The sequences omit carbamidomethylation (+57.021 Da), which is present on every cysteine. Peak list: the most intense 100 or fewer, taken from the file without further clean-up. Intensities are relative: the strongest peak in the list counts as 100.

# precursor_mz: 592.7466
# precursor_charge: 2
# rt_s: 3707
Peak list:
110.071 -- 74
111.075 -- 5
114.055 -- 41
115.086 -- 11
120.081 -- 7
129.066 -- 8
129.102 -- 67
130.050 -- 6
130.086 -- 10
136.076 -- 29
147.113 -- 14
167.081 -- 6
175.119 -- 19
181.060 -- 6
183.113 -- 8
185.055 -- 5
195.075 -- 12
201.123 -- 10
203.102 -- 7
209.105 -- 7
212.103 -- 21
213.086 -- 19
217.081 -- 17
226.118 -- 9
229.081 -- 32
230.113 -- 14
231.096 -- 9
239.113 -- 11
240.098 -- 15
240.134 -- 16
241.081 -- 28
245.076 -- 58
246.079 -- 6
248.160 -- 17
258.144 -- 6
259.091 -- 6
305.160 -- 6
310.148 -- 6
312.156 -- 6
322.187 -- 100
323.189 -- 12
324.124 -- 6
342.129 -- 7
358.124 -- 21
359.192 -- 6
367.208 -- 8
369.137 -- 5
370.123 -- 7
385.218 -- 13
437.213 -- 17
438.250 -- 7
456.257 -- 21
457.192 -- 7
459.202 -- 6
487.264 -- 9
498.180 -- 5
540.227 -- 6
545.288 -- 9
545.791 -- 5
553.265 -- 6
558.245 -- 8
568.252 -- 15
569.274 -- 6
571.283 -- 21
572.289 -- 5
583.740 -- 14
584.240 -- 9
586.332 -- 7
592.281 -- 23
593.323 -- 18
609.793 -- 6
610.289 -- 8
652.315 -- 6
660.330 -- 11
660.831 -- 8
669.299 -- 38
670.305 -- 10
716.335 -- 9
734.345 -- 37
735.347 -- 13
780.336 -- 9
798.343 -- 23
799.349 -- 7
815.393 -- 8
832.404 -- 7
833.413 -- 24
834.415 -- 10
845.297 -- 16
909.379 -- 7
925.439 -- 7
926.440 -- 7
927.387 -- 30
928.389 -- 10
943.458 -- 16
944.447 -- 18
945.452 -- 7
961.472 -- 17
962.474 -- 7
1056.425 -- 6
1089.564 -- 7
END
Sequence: QEEETMDFR, 99%
Mass error: -2.5 ppm; Matched intensity: 30%; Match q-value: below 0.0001; Protein's organism: Mus musculus; Measured neutral mass: 1183.479 Da; Residues the ladder does not order: none
Peak identities: 120.081: imm F, 175.119: y1, 230.113: a2, 240.098: b2-H2O, 241.081: b2-NH3, 305.160: y2-NH3, 322.187: y2, 323.189: y2 iso1, 369.137: b3-H2O, 370.123: b3-NH3, 437.213: y3, 498.180: b4-H2O, 568.252: y4, 583.740: precursor-H2O(2+), 584.240: precursor-H2O(2+) iso1, 669.299: y5, 670.305: y5 iso1, 780.336: y6-H2O, 798.343: y6, 799.349: y6 iso1, 845.297: b7-H2O, 909.379: y7-H2O, 927.387: y7, 928.389: y7 iso1, 1056.425: y8

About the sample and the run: Organism: Mus musculus. The protein sample was treated with trypsin for digestion. The measurements used Orbitrap Exploris 480 as the mass spectrometer and HCD for fragmentation.